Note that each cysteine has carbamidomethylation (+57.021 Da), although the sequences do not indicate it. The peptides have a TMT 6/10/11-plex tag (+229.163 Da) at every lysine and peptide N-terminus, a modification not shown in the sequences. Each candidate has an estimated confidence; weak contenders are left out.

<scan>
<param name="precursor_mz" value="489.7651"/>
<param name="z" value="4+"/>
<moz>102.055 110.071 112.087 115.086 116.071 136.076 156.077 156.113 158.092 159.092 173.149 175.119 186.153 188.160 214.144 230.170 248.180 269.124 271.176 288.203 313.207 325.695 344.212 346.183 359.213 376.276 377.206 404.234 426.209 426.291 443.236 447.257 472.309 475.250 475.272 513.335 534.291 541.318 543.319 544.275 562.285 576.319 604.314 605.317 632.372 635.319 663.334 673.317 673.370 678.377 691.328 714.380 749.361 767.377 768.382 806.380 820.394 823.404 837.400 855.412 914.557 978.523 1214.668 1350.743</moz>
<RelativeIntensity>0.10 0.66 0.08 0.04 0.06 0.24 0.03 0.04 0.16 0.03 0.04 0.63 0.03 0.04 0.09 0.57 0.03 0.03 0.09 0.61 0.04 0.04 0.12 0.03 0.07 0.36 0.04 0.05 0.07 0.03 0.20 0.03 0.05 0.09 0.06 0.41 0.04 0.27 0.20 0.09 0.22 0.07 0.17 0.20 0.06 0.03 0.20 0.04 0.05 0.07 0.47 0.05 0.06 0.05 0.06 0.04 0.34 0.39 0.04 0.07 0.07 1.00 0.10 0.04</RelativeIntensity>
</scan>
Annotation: y1 175.12, y3 346.18, y4 443.24, y8²⁺ 543.32, y9 1214.67, b1 377.21, b3 605.32, y1-NH3 158.09, y4-NH3 426.21, b2-CH4SO 426.29, b3-CH4SO 541.32, b4-CH4SO 678.38, b8-CH4SO 1350.74, precursor²⁺ 978.52, int. PGN 269.12, int. EGKE 673.37, Imm-E 102.06, Imm-H 110.07, Imm-R-NH3 112.09, tag ion 230.17
Top hit: M[+15.9949]LDHEGKEVPGNR (prob. 99%)
Formula: C77[13C]8H140N22[15N]2O26S
Monoisotopic mass: 1955.0300 Da
Bonds covered: 7 of 12
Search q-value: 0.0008
Protein: Pre-mRNA-splicing factor ISY1 homolog (ISY1, Q9ULR0)
Residues: 106-118
Protein's organism: Homo sapiens
Observed mass: 1955.031 Da
Order taken from the database: L2-D3, G6-V9, G11-N12

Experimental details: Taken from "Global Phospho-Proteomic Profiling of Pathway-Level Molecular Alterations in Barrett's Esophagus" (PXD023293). Sample from Homo sapiens. Sample conditions: material: esophageal biopsy; multiplexed: Barrett's esophagus, paired adjacent normal and non-Barrett's control biopsies. Digested with trypsin. MS instrument: Q Exactive HF-X. Charge deconvolution was applied to those fragments whose charge was readable.